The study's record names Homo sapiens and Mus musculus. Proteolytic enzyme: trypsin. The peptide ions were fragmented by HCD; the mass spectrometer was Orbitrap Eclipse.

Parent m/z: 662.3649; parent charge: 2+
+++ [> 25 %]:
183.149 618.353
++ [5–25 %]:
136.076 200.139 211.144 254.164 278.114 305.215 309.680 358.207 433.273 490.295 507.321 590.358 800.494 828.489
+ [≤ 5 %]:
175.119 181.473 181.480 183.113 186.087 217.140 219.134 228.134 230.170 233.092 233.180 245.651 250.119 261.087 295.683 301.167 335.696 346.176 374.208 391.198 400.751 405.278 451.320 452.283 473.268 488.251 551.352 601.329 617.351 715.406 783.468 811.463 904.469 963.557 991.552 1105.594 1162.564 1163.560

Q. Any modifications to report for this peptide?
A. Yes, the peptide bears a TMTpro tag on the N-terminus.

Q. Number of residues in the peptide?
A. A total of 9 residues.

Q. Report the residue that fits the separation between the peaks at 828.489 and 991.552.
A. The difference is 163.063, which corresponds to tyrosine (Y), residue mass 163.063.

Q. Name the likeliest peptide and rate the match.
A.
1. (tmtpro)-QGQPIYNIS [99%]

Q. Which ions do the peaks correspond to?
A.
219.134	y2
433.273	b1
490.295	b2
618.353	b3
715.406	b4
828.489	b5
991.552	b6
1105.594	b7
473.268	b2-NH3
601.329	b3-NH3
811.463	b5-NH3
405.278	a1
590.358	a3
800.494	a5
963.557	a6
183.149	int(PI-CO)
186.087	int(GQ)
200.139	int(NI-CO)
211.144	int(PI)
228.134	int(NI)
250.119	int(YN-CO)
278.114	int(YN)
374.208	int(PIY)
391.198	int(IYN)
488.251	int(PIYN)
136.076	immonium Y
305.215	cleaved tag

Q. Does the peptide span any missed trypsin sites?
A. None were missed.